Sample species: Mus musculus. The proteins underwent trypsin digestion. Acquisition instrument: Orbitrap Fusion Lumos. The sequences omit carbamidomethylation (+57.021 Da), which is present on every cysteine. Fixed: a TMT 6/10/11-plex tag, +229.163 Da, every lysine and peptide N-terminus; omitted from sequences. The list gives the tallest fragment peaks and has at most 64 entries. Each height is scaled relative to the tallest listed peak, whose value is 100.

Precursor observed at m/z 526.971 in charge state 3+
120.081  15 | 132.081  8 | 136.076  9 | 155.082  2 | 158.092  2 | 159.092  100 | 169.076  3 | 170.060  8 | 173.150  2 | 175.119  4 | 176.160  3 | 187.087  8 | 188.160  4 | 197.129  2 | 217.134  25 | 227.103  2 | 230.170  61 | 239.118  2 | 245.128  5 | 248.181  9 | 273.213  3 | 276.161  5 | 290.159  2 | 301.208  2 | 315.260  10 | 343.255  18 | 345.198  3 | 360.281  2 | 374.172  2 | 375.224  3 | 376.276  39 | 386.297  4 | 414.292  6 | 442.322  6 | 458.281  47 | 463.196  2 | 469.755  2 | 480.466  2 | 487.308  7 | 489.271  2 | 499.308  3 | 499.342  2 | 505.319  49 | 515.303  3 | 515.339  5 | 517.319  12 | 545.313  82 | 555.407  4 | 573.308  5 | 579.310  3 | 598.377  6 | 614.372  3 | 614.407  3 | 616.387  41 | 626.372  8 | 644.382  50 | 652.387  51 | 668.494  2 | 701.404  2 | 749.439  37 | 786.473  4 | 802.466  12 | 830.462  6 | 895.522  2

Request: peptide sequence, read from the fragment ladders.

Precursor (3+) at m/z 526.971: neutral mass 1577.891 Da.

We read the y series from the C-terminus, starting from water plus a proton (19.018):
y1 376.276: +357.258 = K(+229.16)
y2 505.319: +129.043 = E
y3 652.387: +147.068 = F
y4 749.439: +97.052 = P
From the last y ion to the whole peptide (MH+): 829.46 = unidentified residues

With a proton (1.007) as the starting point, the b ladder from the N-terminus reads:
b1 343.255: +342.248 = L/I with the terminal +229.16
b2 458.281: +115.026 = D
b3 545.313: +87.032 = S
b4 644.382: +99.069 = V
b5 830.462: +186.080 = W

The match is IDSVWPFEK (calculated mass 1577.886 Da). Note that the steps do not separate L from I.

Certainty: very high
Fragment annotation:
y1	376.28
y2	505.32
y3	652.39
y4	749.44
y4 2+	375.22
b1	343.26
b2	458.28
b3	545.31
b4	644.38
b5	830.46
y2-H2O	487.31
b4-H2O	626.37
a1	315.26
a3	517.32
a4	616.39
a5	802.47
int. PF-CO	217.13
int. PF	245.13
int. PFE	374.17
Imm-F	120.08
Imm-W	159.09
tag ion	230.17